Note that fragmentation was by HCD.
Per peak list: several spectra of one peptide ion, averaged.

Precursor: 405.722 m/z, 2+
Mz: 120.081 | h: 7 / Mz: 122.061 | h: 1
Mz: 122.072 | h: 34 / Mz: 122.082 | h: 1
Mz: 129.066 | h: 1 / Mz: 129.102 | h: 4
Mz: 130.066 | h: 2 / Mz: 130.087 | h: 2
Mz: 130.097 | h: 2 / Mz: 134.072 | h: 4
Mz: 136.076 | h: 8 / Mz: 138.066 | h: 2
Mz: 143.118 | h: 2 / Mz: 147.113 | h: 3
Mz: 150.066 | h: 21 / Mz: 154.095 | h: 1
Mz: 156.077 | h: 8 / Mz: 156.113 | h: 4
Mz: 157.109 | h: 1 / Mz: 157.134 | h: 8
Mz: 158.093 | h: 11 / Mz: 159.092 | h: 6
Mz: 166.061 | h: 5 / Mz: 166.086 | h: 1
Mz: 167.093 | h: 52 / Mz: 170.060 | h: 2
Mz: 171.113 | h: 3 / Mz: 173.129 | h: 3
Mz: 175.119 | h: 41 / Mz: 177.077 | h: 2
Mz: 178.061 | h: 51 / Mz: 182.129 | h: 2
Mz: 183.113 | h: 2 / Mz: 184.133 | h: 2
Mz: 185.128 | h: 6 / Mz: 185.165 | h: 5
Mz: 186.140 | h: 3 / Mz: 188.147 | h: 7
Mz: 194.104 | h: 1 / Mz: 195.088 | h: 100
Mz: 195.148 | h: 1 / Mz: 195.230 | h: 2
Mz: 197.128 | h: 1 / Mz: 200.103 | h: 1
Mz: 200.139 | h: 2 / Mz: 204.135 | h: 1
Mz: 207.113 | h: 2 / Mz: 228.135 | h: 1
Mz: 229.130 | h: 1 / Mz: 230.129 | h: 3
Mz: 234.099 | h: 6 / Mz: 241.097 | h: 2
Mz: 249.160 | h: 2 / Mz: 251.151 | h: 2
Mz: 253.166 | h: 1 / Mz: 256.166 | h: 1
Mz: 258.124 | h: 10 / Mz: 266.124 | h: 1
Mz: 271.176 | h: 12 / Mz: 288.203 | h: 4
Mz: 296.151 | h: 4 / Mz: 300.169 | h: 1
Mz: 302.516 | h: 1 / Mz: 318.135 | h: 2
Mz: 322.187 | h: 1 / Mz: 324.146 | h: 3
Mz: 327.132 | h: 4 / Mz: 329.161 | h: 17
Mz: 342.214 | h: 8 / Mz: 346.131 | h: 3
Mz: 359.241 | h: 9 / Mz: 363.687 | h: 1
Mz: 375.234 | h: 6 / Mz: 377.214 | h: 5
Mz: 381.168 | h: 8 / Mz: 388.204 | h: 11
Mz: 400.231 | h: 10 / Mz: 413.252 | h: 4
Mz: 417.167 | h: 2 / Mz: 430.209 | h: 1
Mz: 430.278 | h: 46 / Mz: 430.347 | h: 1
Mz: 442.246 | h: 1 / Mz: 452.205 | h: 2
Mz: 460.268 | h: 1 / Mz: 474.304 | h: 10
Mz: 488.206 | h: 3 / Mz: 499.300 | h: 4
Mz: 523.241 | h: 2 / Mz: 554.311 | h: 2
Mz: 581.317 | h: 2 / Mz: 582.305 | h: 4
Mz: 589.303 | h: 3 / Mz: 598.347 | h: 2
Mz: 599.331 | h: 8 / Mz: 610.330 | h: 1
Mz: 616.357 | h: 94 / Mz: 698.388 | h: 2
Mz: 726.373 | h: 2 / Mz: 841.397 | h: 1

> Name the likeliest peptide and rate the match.
GHWAAIR (firm, 99%)

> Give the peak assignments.
157.109: y1-H2O, 157.134: internal-AI-CO, 158.093: y1-NH3, 159.092: W immonium, 167.093: a2, 175.119: y1, 177.077: b2-H2O, 185.128: internal-AI, 195.088: b2, 230.129: internal-WA-CO, 256.166: internal-AAI, 258.124: internal-WA, 271.176: y2-NH3, 288.203: y2, 296.151: internal-HW-CO, 300.169: y5-NH3²⁺, 324.146: internal-HW, 329.161: internal-WAA, 342.214: y3-NH3, 359.241: y3, 377.214: y6²⁺, 381.168: b3, 413.252: y4-NH3, 430.278: y4, 442.246: internal-WAAI, 452.205: b4, 523.241: b5, 599.331: y5-NH3, 616.357: y5